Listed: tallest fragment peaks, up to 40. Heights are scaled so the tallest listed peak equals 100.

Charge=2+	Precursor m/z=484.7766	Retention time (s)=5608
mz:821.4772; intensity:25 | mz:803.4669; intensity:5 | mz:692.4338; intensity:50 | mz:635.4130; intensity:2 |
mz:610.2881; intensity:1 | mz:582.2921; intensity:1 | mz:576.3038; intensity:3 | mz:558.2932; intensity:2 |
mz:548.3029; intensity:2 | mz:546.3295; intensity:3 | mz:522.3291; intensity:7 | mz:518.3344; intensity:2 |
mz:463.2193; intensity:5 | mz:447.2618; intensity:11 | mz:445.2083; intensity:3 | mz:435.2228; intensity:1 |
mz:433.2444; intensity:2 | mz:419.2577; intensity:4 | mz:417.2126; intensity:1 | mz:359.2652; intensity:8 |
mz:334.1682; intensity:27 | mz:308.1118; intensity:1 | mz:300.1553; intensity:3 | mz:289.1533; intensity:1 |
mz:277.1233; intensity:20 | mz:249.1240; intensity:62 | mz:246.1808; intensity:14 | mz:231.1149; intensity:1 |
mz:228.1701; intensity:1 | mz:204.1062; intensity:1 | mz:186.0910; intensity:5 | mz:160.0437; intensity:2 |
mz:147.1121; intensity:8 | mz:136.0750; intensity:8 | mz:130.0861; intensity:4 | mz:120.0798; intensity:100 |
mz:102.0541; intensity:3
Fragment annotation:
m/z 147.1121: y1 +K
m/z 246.1808: y2 +V
m/z 359.2652: y3 +I
m/z 522.3291: y4 +Y
m/z 635.4130: y5 +L
m/z 692.4338: y6 +G
m/z 821.4772: y7 +E
m/z 610.2881: b5
m/z 130.0861: y1-NH3
m/z 228.1701: y2-H2O
m/z 803.4669: y7-H2O
m/z 249.1240: a2
m/z 582.2921: a5
m/z 300.1553: int. EGL
m/z 447.2618: int. GLYI
m/z 463.2193: int. EGLY
m/z 102.0541: imm E
m/z 120.0798: imm F
m/z 136.0750: imm Y
Proposed sequence: FEGLYIVK (99%)
Mods: none | Calculated mass: 967.5379 Da | Mass error: +0.8 ppm | Matched intensity: 80% | Protein: Apyrase-3 (apy-3, G4WZX9) | Position in protein: 335-342 | Taxon: Heligmosomoides polygyrus | Observed mass: 967.539 Da

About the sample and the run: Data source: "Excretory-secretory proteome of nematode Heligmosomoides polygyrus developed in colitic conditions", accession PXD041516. The sample is from Heligmosomoides polygyrus bakeri. The study compares the excretory-secretory proteins of Heligmosomoides polygyrus bakeri fourth-stage larvae, males and females, that developed in mice with dextran sulphate sodium-induced colitis or in untreated control mice. Larvae were collected six days after infection, cultured by sex, and their secreted proteins identified by LC-MS/MS. The peptides result from digestion with trypsin. Instrument of acquisition: LTQ Orbitrap Elite.